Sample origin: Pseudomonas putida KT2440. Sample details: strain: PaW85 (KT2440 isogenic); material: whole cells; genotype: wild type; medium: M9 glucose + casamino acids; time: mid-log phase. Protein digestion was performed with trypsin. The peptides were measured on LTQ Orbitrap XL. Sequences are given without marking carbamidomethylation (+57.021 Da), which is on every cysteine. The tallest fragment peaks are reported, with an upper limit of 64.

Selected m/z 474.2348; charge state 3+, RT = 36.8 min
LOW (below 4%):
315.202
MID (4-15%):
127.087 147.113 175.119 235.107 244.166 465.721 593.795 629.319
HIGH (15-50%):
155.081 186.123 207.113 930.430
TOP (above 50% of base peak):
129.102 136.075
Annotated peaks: y1 +K 147.113 | y2 +P 244.166 | y3 +A 315.202 | y9 930.430 | y9++ 465.721 | y12++ +AGK 593.795 | y13++ +A 629.319 | b2 +YA 235.107 | y1-H2O 129.102 | a2 207.113 | internal GK 186.123 | Imm-Y 136.075
Possible peptides: {"YAAGKPACATDAPK": 0.90}
Mods: only the fixed ones; Monoisotopic mass: 1419.6816 Da; Precursor error: +0.6 ppm; Matched intensity: 90%; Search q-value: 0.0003; Taxon: Pseudomonas putida; Neutral mass: 1419.683 Da; Residues whose order the peaks leave open: A3-K5, P6-D11